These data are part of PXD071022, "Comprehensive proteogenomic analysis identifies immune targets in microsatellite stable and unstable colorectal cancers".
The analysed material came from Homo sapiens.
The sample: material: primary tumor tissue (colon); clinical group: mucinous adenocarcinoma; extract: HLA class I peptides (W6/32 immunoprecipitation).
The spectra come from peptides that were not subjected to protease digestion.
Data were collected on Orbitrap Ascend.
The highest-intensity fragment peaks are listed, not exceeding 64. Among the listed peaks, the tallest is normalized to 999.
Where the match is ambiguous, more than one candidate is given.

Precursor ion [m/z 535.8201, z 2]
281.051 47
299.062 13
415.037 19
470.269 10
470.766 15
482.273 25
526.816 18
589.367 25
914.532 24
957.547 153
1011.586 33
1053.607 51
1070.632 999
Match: RPLDTSLRL (prob. 90%)
Modifications: none; Calculated monoisotopic mass: 1069.6244 Da; Explained intensity: 77%; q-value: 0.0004; From protein: Suppressor of cytokine signaling 3 (SOCS3, O14543); Taxon: Homo sapiens
Peak annotations:
b8^2+ 470.27
b4 482.27
prec-H2O^2+ 526.82
y5 589.37
y8 914.53
prec 1070.63